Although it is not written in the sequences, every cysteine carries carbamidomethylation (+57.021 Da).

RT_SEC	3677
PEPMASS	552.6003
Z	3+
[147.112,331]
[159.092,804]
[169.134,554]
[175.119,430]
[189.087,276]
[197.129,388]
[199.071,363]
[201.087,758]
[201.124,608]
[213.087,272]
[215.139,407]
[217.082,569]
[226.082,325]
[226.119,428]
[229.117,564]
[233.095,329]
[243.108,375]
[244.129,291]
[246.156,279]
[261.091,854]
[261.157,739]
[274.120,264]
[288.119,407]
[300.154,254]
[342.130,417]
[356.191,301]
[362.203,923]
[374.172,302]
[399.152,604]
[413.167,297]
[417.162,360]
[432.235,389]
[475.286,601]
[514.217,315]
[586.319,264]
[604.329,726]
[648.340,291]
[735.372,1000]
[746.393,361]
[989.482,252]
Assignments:
- y6+, 735.372
- y3+, 362.203
- y2+, 261.157
- y5+, 604.329
- a2+, 201.124
- y4+, 475.286
- b2+, 229.117
- int SEA, 288.119
- int ESEA, 417.162
- y1+, 147.112
- int IME, 374.172
- y2-NH3+, 244.129
- y5-H2O+, 586.319
Top hit: VESEAEYIMELTNK (near certain)
Mods: none
Molecular formula: C71H114N16O27S
Monoisotopic mass: 1654.7760 Da
Error: +1.9 ppm
Matched intensity: 39%
Cleavages seen: 7 of 13
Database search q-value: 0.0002
Source protein: UTP--glucose-1-phosphate uridylyltransferase (MMYC01_210161, A0A175VPZ3)
Specificity: one end was not made by the enzyme

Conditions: Sample source (organism): Madurella mycetomatis. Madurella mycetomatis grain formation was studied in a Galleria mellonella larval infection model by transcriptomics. The sample: strain: MM55; material: mycelia; treatment: iron limitation; time: 7 days; medium: iron-deplete yeast nitrogen base with glucose and glutamine, pH 6.5; extract: SDS lysate, FASP tryptic digest. Peptides were produced with trypsin as the protease. The fragmentation method was HCD, and the measurements were made on Q Exactive.